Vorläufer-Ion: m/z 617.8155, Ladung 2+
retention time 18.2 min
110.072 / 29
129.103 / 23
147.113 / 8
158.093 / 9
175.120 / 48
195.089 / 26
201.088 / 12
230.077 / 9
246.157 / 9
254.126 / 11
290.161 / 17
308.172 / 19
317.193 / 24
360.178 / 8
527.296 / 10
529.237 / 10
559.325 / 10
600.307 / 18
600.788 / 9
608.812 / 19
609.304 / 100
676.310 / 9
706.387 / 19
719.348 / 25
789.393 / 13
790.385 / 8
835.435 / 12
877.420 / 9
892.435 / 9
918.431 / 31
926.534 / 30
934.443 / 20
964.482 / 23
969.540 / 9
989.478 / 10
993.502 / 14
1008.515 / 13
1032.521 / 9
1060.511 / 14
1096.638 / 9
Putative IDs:
- NREEFLEAAR, 99%
Formula: C52H83N17O18
Mass error: +5.1 ppm
Explained intensity: 55%
Cleavages seen: 8 of 9
Observed mass: 1233.616 Da
Cleavage: one end was not made by the enzyme
Peak labels: 175.120 [y1], 246.157 [y2], 317.193 [y3], 559.325 [y5], 706.387 [y6], 835.435 [y7], 964.482 [y8], 529.237 [b4], 676.310 [b5], 789.393 [b6], 918.431 [b7], 989.478 [b8], 1060.511 [b9], 158.093 [y1-NH3], 254.126 [b2-NH3], 1032.521 [a9], 608.812 [precursor-H2O²⁺], 609.304 [precursor-NH3²⁺], 201.088 [int EA]

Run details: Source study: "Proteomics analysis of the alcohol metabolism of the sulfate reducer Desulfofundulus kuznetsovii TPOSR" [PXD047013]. Taxon: Desulfofundulus sp. TPOSR. Experimental condition: strain: TPOSR (DSM 110707); genome: GCF_011393055.1; material: cells; treatment: lactate (20 mM) as electron donor; time: mid-exponential phase. The peptides result from digestion with trypsin. Spectra were recorded on Orbitrap Exploris 480 using HCD fragmentation.